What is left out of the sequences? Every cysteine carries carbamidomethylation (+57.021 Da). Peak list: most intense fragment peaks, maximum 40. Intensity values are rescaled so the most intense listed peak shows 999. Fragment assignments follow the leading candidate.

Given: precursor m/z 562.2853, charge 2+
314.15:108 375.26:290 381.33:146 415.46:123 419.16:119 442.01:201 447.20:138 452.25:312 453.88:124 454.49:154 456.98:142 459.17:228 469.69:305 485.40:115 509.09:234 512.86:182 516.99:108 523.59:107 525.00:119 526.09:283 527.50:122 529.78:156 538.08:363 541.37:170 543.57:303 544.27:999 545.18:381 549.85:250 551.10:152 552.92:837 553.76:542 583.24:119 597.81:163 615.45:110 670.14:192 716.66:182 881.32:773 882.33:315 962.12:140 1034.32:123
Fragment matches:
381.33  y(3)
881.32  y(8)
459.17  b(4)
552.92  parent-H2O 2+
882.33  y(8) isotope
First choice: LESEGQVSFK 0.90
Explained intensity: 23% | Cleavages seen: 3 of 9 | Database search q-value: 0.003 | Organism: Ceratopteris richardii | Order not shown by the fragments: L1-E2, S3-E4, G5-V7, S8-K10

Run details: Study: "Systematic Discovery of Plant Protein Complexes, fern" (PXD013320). The origin of the sample is Ceratopteris richardii. Sample details: run type: fraction series; material: frond extract; extract: native extract, size exclusion chromatography. Digestion was done with trypsin. Instrument used: Orbitrap Fusion. Expect fragment mass errors of up to 0.5 m/z.